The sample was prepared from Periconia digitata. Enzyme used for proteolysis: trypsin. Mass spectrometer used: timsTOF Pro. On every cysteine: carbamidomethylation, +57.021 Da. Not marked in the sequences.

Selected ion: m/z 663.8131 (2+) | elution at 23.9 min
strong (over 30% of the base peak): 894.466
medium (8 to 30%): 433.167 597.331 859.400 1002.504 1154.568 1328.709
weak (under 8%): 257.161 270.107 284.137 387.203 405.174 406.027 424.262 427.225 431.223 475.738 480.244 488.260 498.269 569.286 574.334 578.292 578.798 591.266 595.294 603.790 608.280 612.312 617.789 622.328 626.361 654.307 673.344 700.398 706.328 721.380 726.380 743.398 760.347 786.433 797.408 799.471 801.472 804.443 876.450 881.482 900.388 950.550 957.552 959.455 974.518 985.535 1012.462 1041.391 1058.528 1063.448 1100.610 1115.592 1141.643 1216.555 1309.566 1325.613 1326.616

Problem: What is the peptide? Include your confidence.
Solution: GDPYPAEVAATVH
How sure: 0.99

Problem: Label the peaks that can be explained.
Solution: b3 at 270.11; a4 at 405.17; y4 at 427.23; b4 at 433.17; y5-H2O at 480.24; y5 at 498.27; y6 at 597.33; y7 at 726.38; y8 at 797.41; y9-H2O at 876.45; y9 at 894.47; b9 at 900.39; y11 at 1154.57; prec at 1326.62

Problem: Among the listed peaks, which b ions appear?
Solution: b3, b4 and b9.

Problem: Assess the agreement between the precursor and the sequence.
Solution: theoretical_mz=663.8199; error=-10.2 ppm.

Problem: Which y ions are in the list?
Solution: y4, y5, y6, y7, y8, y9 and y11.

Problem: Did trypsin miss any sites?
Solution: None present.